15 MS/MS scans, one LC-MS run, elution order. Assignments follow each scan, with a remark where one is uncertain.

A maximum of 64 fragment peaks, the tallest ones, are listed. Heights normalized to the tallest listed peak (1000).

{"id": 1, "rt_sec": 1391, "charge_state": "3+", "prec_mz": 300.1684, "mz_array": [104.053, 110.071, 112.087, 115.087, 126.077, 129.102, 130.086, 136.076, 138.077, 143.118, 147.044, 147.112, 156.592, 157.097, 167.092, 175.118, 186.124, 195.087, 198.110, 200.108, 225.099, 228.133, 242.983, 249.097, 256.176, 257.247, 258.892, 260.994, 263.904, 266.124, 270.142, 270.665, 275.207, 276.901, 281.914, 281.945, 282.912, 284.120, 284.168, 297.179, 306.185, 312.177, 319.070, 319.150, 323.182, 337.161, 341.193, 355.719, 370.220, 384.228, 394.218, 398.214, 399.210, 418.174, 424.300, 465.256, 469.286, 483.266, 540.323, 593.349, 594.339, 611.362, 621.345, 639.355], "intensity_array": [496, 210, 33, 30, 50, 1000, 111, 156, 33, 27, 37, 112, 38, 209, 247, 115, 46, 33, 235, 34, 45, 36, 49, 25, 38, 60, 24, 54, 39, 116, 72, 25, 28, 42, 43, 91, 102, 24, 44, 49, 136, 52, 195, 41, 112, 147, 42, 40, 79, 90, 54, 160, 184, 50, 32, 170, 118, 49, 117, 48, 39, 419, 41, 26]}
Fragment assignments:
mz,ion
129.102,y1-H2O
104.053,M immonium
611.362,y5
110.071,H immonium
465.256,int. AAH[+57.0215]K
337.161,int. AAH[+57.0215]
306.185,y5²⁺
469.286,y3
540.323,y4
147.112,y1
130.086,y1-NH3
384.228,y7²⁺
394.218,int. AH[+57.0215]K
355.719,y6²⁺
594.339,y5-NH3
228.133,int. GVA
275.207,y2
270.665,y4²⁺
Hits: {"MGVAAH[+57.0215]KK": "75%"}

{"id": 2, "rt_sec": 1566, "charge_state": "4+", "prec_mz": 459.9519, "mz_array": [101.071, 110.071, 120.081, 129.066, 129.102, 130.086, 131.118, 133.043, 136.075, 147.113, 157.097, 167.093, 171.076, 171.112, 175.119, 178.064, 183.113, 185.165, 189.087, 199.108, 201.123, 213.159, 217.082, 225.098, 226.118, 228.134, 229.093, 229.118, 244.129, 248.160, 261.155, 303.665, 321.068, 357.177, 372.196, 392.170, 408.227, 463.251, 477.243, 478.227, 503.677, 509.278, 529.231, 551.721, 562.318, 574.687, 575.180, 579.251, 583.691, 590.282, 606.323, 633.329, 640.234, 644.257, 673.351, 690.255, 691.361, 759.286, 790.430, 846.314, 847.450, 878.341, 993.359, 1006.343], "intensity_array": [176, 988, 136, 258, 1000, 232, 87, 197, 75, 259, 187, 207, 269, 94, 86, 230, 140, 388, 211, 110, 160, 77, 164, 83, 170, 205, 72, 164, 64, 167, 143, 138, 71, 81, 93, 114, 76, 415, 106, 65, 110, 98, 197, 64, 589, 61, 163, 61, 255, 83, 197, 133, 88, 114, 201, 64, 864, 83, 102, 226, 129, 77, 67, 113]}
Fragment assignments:
mz,ion
129.102,y1-H2O
110.071,H immonium
147.113,y1
130.086,y1-NH3
189.087,a2
606.323,y5
101.071,Q immonium
217.082,b2
261.155,y2
303.665,y5²⁺
120.081,F immonium
372.196,y6²⁺
408.227,y3
244.129,y2-NH3
579.251,y14³⁺
Hits: {"TDTSH[+57.0215]HDQDHPTFNK": "30%", "TDTSHH[+57.0215]DQDHPTFNK": "30%"}
Too few site-determining ions to place the modification firmly.

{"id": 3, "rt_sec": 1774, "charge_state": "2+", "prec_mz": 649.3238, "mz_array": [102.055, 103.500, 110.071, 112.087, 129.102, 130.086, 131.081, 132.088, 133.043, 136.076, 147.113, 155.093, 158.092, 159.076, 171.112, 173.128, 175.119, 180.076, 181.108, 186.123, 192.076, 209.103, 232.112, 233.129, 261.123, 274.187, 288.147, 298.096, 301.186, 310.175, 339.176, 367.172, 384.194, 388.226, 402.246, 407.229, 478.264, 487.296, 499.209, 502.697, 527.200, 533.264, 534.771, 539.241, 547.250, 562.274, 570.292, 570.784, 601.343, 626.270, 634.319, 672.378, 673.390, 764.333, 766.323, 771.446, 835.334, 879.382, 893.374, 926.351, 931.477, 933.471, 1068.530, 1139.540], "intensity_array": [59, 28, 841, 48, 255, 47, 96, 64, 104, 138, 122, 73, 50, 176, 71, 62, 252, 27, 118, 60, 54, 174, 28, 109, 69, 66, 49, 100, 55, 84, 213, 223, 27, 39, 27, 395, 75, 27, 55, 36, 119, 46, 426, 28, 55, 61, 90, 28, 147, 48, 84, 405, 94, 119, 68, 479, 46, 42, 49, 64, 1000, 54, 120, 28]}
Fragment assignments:
mz,ion
931.477,y8
110.071,H immonium
771.446,y7
534.771,y9²⁺
672.378,y6
175.119,y1
367.172,b4
339.176,a4
159.076,b2
209.103,int. AH
601.343,y5
1068.530,y9
527.200,b5
181.108,int. AH-CO
133.043,C(cam) immonium
298.096,int. HC[+57.0215]
131.081,a2
570.292,y10²⁺
171.112,int. VA
274.187,y2
562.274,b11²⁺
499.209,a5
158.092,y1-NH3
112.087,R-NH3 immonium
626.270,b6
388.226,y3
487.296,y4
Hits: {"SAAHC[+57.0215]VANVNVR": "99%"}

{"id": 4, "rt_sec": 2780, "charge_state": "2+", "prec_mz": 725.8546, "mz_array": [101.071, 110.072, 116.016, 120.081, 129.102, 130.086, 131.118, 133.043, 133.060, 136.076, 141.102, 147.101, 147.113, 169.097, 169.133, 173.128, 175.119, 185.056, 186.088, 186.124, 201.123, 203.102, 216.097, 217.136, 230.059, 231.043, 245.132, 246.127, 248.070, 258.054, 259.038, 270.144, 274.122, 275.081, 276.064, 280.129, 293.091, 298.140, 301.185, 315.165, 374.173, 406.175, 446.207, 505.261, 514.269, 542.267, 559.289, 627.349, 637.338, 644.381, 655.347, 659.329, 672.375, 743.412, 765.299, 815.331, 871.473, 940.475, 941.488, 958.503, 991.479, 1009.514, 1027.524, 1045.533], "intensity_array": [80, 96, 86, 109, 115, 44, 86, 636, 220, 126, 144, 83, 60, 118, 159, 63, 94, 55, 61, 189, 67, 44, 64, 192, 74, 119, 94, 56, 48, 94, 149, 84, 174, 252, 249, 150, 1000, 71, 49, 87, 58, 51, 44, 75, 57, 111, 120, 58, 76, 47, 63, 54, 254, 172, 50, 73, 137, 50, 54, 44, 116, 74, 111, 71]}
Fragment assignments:
mz,ion
293.091,y2
133.043,C(cam) immonium
672.375,b5
275.081,y2-H2O
276.064,y2-NH3
133.060,y1
217.136,a2
274.122,int. LC[+57.0215]
743.412,b6
871.473,b7
559.289,b4
1027.524,b9-H2O
542.267,b4-NH3
245.132,b2
315.165,int. EK[+57.0215]
101.071,Q immonium
1045.533,b9
201.123,int. SL
216.097,int. QS
173.128,int. SL-CO
655.347,b5-NH3
374.173,b3
514.269,b9-H2O²⁺
246.127,int. LC[+57.0215]-CO
406.175,y3
644.381,a5
958.503,b8
446.207,int. MEK[+57.0215]
Hits: {"LMEK[+57.0215]IAQSSLC[+57.0215]N": "70%", "LME[+57.0215]KIAQSSLC[+57.0215]N": "5%"}
Too few site-determining ions to place the modification firmly.

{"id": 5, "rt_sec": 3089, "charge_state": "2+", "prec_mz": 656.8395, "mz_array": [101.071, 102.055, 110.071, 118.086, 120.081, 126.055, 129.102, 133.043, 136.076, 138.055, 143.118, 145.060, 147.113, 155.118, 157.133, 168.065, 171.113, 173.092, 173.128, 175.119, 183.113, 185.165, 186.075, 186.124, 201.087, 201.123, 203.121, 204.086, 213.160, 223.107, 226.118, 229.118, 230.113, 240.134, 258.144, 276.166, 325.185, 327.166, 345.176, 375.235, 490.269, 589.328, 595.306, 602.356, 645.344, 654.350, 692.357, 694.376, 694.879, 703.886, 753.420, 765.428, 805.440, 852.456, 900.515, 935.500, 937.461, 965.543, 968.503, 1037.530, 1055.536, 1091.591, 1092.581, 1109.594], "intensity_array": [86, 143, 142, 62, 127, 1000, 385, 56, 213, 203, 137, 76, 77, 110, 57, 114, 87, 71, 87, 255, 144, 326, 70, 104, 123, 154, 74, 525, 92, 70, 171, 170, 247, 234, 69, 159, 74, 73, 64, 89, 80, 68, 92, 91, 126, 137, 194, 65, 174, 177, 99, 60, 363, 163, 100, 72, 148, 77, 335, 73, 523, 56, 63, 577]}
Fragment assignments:
mz,ion
1055.536,y7
805.440,y5
968.503,y6
175.119,y1
240.134,b3-H2O
136.076,Y immonium
692.357,y4
276.166,y2
375.235,y3
145.060,b2
327.166,b4-H2O
258.144,b3
345.176,b4
Hits: {"GSLSYLN[+203.0794]VTR": "90%"}

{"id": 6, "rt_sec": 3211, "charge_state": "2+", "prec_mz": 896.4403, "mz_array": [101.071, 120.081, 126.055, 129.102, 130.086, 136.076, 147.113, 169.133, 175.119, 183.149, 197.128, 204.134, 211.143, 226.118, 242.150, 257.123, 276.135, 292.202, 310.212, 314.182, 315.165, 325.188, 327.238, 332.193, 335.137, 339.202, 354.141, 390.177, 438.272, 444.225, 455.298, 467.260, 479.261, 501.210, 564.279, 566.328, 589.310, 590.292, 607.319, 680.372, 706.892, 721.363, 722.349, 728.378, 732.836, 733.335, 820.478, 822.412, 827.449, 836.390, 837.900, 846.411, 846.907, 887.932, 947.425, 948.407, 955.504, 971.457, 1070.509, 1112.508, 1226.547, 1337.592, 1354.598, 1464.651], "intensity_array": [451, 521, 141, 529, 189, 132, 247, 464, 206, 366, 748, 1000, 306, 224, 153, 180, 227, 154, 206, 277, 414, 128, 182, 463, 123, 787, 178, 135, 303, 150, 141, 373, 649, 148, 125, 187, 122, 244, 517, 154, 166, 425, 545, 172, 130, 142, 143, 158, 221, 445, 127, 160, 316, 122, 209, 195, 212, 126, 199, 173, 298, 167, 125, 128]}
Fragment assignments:
mz,ion
204.134,y2
339.202,int. PLQ
197.128,b2
479.261,y4
722.349,y6
129.102,y1-H2O
120.081,F immonium
607.319,y5
169.133,a2
332.193,y3
101.071,Q immonium
315.165,y3-NH3
467.260,int. PLQQ
183.149,int. PL-CO
846.907,y14²⁺
211.143,int. PL
438.272,b4
1226.547,y10
314.182,y3-H2O
147.113,y1
590.292,y5-NH3
276.135,int. FQ
827.449,b7
955.504,b8
947.425,y8-H2O
310.212,b3
1070.509,b9
948.407,y8-NH3
130.086,y1-NH3
566.328,b5
257.123,int. QQ
1112.508,y9
1337.592,y11-NH3
680.372,b6
292.202,b3-H2O
242.150,int. LQ
733.335,y12-H2O²⁺ iso1
390.177,int. QNF
732.836,y12-H2O²⁺
1464.651,y12-H2O
837.900,y14-H2O²⁺
1354.598,y11
887.932,prec-NH3²⁺
Hits: {"VPLQQNFQDN[+0.9840]QFQGK": "60%", "VPLQQNFQ[+0.9840]DNQFQGK": "25%"}
Too few site-determining ions to place the modification firmly.

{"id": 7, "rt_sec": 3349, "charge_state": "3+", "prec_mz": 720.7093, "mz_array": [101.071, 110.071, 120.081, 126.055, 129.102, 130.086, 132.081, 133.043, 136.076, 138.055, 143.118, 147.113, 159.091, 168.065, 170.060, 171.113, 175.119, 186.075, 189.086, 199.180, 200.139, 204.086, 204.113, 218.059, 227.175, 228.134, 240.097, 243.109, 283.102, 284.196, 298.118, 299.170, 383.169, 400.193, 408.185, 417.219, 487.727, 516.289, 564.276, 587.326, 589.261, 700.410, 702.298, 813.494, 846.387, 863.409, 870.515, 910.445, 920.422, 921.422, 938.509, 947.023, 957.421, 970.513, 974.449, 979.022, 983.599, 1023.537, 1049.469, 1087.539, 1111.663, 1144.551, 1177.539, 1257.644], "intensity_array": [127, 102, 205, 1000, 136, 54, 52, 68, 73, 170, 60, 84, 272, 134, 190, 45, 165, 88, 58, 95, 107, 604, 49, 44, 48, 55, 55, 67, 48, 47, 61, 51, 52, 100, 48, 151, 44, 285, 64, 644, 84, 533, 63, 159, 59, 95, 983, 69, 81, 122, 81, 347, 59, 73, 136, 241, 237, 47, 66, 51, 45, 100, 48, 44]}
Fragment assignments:
mz,ion
870.515,y8
587.326,y5
700.410,y6
516.289,y4
983.599,y9
175.119,y1
813.494,y7
417.219,y3
101.071,Q immonium
200.139,a2
400.193,y3-NH3
589.261,b8²⁺
1049.469,b7
228.134,b2
299.170,int. QLG
284.196,int. LGL
1023.537,y16²⁺
1111.663,y10
Hits: {"NLRNM[+15.9949]SN[+203.0794]QLGLLAVNQR": "40%", "NLRN[+203.0794]M[+15.9949]SNQLGLLAVNQR": "35%", "NLRNM[+15.9949]S[+203.0794]NQLGLLAVNQR": "5%"}
Too few site-determining ions to place the modification firmly.

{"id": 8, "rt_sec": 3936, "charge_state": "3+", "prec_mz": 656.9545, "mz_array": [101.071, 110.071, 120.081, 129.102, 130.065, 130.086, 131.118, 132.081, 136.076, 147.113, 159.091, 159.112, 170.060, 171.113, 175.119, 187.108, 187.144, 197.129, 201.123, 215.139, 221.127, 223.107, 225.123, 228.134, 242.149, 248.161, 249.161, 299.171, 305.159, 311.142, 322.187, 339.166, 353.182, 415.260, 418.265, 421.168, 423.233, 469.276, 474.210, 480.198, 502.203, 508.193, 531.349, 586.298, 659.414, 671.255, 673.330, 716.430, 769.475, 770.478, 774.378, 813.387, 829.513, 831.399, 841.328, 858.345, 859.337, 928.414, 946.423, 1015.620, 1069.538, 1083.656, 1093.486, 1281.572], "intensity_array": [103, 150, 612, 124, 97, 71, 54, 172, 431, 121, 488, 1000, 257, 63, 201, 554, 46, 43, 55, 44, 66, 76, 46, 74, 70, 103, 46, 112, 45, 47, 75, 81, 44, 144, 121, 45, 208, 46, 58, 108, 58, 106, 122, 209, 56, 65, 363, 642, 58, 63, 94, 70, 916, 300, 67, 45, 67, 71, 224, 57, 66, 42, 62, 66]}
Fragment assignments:
mz,ion
120.081,F immonium
159.091,W immonium
136.076,Y immonium
673.330,y5
831.399,y7
946.423,y8
586.298,y4
423.233,y3
175.119,y1
110.071,H immonium
774.378,y6
322.187,y2
928.414,y8-H2O
813.387,y7-H2O
1281.572,y11
1093.486,y9
858.345,b8-H2O
305.159,y2-NH3
Hits: {"WGGSHYSTFDGTSYTFR": "99%"}

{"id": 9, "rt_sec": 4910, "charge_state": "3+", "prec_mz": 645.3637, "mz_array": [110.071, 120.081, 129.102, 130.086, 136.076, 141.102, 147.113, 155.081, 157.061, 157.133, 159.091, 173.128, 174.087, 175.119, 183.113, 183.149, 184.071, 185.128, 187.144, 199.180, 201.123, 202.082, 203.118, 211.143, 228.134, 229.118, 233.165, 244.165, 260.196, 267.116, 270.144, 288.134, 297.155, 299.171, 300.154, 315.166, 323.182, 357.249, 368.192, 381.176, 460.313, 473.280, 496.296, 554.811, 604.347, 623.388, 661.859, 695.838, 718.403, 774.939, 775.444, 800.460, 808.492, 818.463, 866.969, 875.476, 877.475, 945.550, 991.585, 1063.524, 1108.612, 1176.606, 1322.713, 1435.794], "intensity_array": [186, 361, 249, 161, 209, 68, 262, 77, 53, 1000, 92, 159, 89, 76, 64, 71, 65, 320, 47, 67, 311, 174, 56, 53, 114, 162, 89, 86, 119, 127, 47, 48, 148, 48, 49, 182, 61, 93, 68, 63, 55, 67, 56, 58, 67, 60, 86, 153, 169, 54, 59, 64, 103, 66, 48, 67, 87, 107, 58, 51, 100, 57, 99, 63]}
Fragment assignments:
mz,ion
157.133,a2
185.128,b2
201.123,int. SI
147.113,y1
129.102,y1-H2O
136.076,Y immonium
110.071,H immonium
315.166,int. LNS
202.082,int. NS
718.403,y11²⁺
229.118,int. ID
130.086,y1-NH3
173.128,int. SI-CO
297.155,int. LNS-H2O
260.196,y2
228.134,int. LN
945.550,y7
808.492,y6
1108.612,y8
1322.713,y10
174.087,int. NS-CO
661.859,y10²⁺
368.192,b4-H2O
875.476,y14²⁺
473.280,y7²⁺
604.347,y9²⁺
818.463,y13²⁺
184.071,int. NS-H2O
183.113,int. SI-H2O
1435.794,y11
323.182,int. HK[+57.0215]
775.444,y12²⁺ iso1
554.811,y8²⁺
460.313,y4
774.939,y12²⁺
866.969,y14-NH3²⁺
299.171,b3
187.144,y3²⁺
Hits: {"ALNSIIDVYHK[+57.0215]YSLIK": "70%", "ALNSIIDVYH[+57.0215]KYSLIK": "5%"}
Too few site-determining ions to place the modification firmly.

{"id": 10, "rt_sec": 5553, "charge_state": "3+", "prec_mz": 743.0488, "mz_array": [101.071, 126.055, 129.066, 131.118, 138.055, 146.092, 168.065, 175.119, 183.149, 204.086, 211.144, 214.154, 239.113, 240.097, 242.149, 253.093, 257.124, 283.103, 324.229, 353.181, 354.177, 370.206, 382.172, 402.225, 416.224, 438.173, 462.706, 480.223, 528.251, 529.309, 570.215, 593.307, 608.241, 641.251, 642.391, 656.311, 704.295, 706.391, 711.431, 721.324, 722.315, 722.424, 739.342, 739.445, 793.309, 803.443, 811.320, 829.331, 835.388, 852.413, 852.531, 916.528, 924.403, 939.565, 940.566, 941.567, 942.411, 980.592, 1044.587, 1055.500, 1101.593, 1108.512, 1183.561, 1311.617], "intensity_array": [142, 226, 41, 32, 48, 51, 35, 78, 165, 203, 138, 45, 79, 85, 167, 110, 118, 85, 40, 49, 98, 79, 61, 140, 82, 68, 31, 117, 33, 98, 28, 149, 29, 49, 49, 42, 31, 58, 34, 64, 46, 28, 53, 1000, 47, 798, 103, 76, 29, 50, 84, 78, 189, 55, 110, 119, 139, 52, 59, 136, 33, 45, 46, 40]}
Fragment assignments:
mz,ion
739.445,y7-CH4SO
803.443,y7
924.403,b7-H2O
593.307,y5
101.071,Q immonium
402.225,y7²⁺
942.411,b7
1055.500,b8
480.223,y4
253.093,b2
811.320,b6-H2O
529.309,y5-CH4SO
852.531,y8-CH4SO
416.224,y4-CH4SO
370.206,int. LQQ
916.528,y8
175.119,y1
829.331,b6
1044.587,y9
706.391,y6
980.592,y9-CH4SO
642.391,y6-CH4SO
641.251,b4
1183.561,b9
656.311,b10²⁺
324.229,int. LPL
1311.617,b10
528.251,b8²⁺
462.706,b7-H2O²⁺
570.215,b3
Hits: {"DHN[+203.0794]ATSILQQLPLLSAM[+15.9949]R": "85%"}

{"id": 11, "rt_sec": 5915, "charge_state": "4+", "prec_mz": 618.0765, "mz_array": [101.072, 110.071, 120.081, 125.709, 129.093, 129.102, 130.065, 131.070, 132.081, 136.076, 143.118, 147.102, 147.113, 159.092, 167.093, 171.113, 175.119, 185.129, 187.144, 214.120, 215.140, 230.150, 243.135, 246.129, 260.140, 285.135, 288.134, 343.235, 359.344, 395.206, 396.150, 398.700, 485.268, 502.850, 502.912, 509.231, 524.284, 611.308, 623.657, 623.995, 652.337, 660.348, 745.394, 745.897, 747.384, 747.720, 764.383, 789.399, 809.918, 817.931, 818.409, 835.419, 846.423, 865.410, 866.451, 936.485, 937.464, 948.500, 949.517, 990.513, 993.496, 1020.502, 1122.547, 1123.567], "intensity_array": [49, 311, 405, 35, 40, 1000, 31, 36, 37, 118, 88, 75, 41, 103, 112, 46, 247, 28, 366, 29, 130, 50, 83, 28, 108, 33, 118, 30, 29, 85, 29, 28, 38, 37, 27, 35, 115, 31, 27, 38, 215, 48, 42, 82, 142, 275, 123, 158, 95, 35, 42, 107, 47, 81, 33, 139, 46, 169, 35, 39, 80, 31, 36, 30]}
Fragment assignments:
mz,ion
120.081,F immonium
110.071,H immonium
747.720,y18³⁺ iso1
175.119,y1
652.337,y5
747.384,y18³⁺
136.076,Y immonium
524.284,y4
809.918,y13²⁺
993.496,y7
230.150,b2
101.072,Q immonium
660.348,y10²⁺
846.423,y6
745.394,y12²⁺
990.513,y16-H2O²⁺
623.995,y15³⁺ iso1
866.451,y14²⁺
1020.502,b9-NH3
343.235,b3
396.150,int. EEH
623.657,y15³⁺
Hits: {"TKLEEHLEGIVNIFH[+57.0215]QYSVR": "40%"}

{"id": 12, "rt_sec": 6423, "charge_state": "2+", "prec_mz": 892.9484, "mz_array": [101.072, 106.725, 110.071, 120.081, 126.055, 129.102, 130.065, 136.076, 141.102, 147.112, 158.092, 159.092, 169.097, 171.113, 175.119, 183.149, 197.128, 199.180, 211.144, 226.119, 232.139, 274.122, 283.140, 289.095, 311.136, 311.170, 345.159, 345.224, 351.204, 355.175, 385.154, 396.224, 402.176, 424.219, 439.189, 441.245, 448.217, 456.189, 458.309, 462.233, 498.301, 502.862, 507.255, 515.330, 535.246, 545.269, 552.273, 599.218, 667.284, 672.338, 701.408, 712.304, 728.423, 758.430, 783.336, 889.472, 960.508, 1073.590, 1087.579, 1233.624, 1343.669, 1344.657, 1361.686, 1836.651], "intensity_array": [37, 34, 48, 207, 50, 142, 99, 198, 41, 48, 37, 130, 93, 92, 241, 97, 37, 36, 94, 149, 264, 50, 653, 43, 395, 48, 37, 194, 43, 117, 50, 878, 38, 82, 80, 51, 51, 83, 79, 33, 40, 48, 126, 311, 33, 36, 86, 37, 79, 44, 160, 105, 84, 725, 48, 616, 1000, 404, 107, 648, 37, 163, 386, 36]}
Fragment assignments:
mz,ion
960.508,y9
396.224,a5
758.430,y7
1233.624,y11
889.472,y8
1073.590,y10
311.136,int. GN[-17.0265]GV
1361.686,y12
515.330,y5
232.139,y2
175.119,y1
345.224,y3
1344.657,y12-NH3
701.408,y6
159.092,W immonium
712.304,b7
171.113,b2
552.273,b6
424.219,b5
458.309,y4
274.122,int. C[+57.0215]L
289.095,int. QC[+57.0215]
498.301,y5-NH3
158.092,y1-NH3
345.159,int. C[+57.0215]LA
101.072,Q immonium
535.246,b6-NH3
Hits: {"LGN[-17.0265]GVQC[+57.0215]LAMGWGLLGR": "70%"}

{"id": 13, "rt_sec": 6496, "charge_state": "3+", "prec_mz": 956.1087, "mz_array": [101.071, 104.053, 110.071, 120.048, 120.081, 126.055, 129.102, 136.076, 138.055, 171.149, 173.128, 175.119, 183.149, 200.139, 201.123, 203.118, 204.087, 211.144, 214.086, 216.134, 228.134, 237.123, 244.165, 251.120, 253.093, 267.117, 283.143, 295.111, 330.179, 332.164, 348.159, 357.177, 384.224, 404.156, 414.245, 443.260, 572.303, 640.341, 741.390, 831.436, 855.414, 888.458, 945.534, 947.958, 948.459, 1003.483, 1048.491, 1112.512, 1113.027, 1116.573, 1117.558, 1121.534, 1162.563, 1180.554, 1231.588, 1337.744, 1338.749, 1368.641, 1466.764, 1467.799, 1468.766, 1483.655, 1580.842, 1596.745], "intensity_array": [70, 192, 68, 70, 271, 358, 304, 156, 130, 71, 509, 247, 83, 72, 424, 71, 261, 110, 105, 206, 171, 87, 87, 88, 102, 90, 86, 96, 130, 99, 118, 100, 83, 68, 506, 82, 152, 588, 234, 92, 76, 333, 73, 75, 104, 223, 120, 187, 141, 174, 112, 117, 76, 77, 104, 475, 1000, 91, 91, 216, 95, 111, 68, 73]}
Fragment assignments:
mz,ion
640.341,y6
173.128,a2
414.245,y4
201.123,b2
888.458,y8
120.081,F immonium
175.119,y1
741.390,y7
1003.483,y9
104.053,M immonium
1112.512,y19-NH3²⁺
1116.573,y10
1048.491,y18-NH3²⁺
1483.655,y13
1231.588,y11
948.459,y17²⁺ iso1
253.093,int. DH
332.164,b3
295.111,int. FM[+15.9949]
1368.641,y12
267.117,int. FM[+15.9949]-CO
855.414,y15²⁺
947.958,y17²⁺
1596.745,y14
101.071,Q immonium
404.156,int. QW[+31.9898]G
110.071,H immonium
Hits: {"SLMFM[+15.9949]QW[+31.9898]GQLLDHDLDFTPEPAAR": "65%", "SLM[+15.9949]FMQW[+31.9898]GQLLDHDLDFTPEPAAR": "10%", "SLM[+15.9949]FM[+31.9898]QWGQLLDHDLDFTPEPAAR": "10%"}
Too few site-determining ions to place the modification firmly.

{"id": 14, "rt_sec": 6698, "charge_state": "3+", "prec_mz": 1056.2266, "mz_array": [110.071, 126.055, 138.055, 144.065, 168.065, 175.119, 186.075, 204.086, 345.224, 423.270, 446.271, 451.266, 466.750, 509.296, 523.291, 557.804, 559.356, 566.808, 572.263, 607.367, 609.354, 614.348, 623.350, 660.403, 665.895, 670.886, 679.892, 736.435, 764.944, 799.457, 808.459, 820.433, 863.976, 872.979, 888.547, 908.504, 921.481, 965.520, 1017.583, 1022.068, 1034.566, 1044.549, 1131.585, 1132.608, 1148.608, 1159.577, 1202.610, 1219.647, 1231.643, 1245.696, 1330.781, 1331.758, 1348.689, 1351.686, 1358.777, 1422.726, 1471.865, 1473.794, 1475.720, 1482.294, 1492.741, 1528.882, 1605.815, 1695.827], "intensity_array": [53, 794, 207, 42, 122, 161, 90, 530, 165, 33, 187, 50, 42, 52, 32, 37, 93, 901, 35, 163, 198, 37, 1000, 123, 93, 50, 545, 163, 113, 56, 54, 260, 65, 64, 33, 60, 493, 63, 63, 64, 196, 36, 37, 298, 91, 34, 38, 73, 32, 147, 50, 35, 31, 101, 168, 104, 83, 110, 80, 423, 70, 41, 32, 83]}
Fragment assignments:
mz,ion
623.350,b11²⁺
566.808,b10²⁺
679.892,b12²⁺
921.481,y8
1132.608,b10
820.433,y7
1034.566,y9
446.271,y4
1358.777,b12
345.224,y3
607.367,b5
736.435,b13²⁺
175.119,y1
1245.696,b11
660.403,y6
764.944,b14²⁺
1422.726,y11
1351.686,y10
559.356,y5
1471.865,b13
1695.827,y14
863.976,b16-H2O²⁺
872.979,b16²⁺
1017.583,b9
908.504,b17²⁺
799.457,b15-H2O²⁺
808.459,b15²⁺
110.071,H immonium
509.296,b9²⁺
451.266,b4
1330.781,a12
670.886,b12-H2O²⁺
1528.882,b14
614.348,b11-H2O²⁺
557.804,b10-H2O²⁺
423.270,a4
888.547,b8
Hits: {"LSLHRPALEDLLLGSEAN[+203.0794]LTC[+57.0215]TLTGLR": "85%"}

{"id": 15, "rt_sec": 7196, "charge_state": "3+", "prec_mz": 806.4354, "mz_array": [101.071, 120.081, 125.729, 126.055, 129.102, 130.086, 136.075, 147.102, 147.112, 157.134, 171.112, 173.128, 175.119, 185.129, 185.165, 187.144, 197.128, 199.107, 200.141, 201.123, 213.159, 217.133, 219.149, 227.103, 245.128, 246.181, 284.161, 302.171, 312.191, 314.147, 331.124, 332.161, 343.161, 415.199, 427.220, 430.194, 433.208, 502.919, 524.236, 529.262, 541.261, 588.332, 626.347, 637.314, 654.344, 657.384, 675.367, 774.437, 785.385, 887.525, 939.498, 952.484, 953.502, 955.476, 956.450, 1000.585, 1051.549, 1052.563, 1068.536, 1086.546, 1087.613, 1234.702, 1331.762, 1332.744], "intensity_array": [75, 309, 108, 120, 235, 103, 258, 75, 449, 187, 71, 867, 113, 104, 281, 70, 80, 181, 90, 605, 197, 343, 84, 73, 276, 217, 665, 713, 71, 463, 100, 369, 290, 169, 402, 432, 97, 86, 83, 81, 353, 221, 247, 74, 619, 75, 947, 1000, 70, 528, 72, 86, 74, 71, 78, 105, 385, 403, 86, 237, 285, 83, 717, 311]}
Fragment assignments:
mz,ion
774.437,y7
675.367,y6
173.128,y3²⁺
1331.762,y12
302.171,b3
284.161,b3-H2O
654.344,int. PTLDNI
201.123,b2
887.525,y8
314.147,int. PFS-H2O
147.112,y1
430.194,int. VSQD
427.220,int. PTLD
332.161,int. PFS
541.261,int. PTLDN
217.133,int. PF-CO
120.081,F immonium
343.161,int. LDN
185.165,int. IV-CO
245.128,int. PF
1086.546,b10
129.102,y1-H2O
588.332,y5
246.181,y2
213.159,int. IV
199.107,int. PT
415.199,b4-H2O
130.086,y1-NH3
331.124,int. SQD
433.208,b4
1068.536,b10-H2O
1234.702,y11
956.450,b9-NH3
101.071,Q immonium
657.384,y12-H2O²⁺
171.112,int. PT-CO
312.191,int. PTL
Hits: {"SLTMPTLDNIPFSLIVSQDVVK": "99%"}

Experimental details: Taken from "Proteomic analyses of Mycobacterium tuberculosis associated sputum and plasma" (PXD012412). Species listed for the study: Mycobacterium tuberculosis and Homo sapiens. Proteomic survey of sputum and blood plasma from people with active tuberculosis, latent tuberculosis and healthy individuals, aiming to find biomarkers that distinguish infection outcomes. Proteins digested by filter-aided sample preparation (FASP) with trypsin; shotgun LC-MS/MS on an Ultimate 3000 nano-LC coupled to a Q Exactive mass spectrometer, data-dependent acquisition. Conditions of this sample: extract: FASP tryptic digest. Peptides were produced with trypsin as the protease. Spectra from Q Exactive, fragmentation method HCD.